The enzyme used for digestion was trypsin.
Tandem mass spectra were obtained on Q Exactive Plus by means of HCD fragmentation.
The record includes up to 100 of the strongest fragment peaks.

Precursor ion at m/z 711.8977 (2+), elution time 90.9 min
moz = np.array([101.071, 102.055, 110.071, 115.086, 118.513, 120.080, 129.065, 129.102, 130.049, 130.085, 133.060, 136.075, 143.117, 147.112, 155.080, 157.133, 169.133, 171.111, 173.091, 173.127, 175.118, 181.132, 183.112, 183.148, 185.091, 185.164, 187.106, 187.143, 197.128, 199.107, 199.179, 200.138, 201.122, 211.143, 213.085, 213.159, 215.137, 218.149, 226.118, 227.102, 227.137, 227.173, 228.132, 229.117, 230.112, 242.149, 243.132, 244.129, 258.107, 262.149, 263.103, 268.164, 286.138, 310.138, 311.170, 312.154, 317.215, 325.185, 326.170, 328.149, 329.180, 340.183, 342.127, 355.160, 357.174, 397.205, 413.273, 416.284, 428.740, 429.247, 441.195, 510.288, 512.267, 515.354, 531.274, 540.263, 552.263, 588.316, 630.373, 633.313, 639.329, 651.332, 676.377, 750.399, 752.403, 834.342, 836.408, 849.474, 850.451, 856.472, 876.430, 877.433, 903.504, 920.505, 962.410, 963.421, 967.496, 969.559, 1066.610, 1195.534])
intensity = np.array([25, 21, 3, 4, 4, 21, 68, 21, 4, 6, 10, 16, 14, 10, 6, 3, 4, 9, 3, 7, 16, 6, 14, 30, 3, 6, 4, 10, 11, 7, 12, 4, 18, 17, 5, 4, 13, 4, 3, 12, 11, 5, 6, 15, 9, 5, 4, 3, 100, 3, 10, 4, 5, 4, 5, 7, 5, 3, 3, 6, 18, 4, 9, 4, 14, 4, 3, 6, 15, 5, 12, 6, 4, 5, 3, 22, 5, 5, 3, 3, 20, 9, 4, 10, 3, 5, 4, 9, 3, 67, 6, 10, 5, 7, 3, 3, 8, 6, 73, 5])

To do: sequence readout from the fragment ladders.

Precursor: m/z 711.8977; charge: 2+; neutral mass: 1421.781 Da.

y ladder, read from the C-terminal end, beginning with water plus a proton (19.018):
y1 147.112: +128.094 = K
y2 218.149: +71.037 = A
y3 317.215: +99.066 = V
y4 416.284: +99.069 = V
y5 515.354: +99.070 = V
y6 630.373: +115.019 = D
y8 856.472: +226.099 = a gap, perhaps E + P
y9 969.559: +113.087 = L/I
y10 1066.610: +97.051 = P
From the final y ion to the whole peptide (MH+): 356.18 = a stretch that the mass alone does not identify

The b ions, taken from the N-terminus, build up from a proton (1.007):
b 129.065: +128.058 = a gap, perhaps Q, or A + G
b 258.107: +129.042 = E
b 357.174: +99.067 = V

Result: [gap 128.058]EVPL[gap 226.099]DVVVAK, incomplete where a mass is shown. Any L could be I.

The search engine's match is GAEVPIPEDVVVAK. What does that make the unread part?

128.058 = GA (calculated 128.059)
226.099 = PE (calculated 226.095)
Calculated mass 1421.777 Da; observed 1421.781 Da.

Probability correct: 0.99
Ions assigned:
101.071,a2+
102.055,Imm-E
129.065,b2+
129.102,y1-H2O+
130.085,y1-NH3+
143.117,int(VA-CO)
147.112,y1+
169.133,int(VP-CO)
171.111,int(VA)
183.148,int(PI-CO)
197.128,int(VP)
199.107,int(PE-CO)
200.138,y2-H2O+
201.122,y2-NH3+
211.143,int(PI)
218.149,y2+
227.102,int(PE)
229.117,int(EV)
230.112,a3+
258.107,b3+
317.215,y3+
326.170,int(EVP)
329.180,a4+
340.183,int(IPE)
342.127,int(PED)
357.174,b4+
397.205,int(AEVP)
416.284,y4+
428.740,y8++
441.195,int(PEDV)
515.354,y5+
540.263,int(PEDVV)
552.263,int(PIPED)
630.373,y6+
639.329,int(PEDVVV)
651.332,int(PIPEDV)
856.472,y8+
969.559,y9+
1066.610,y10+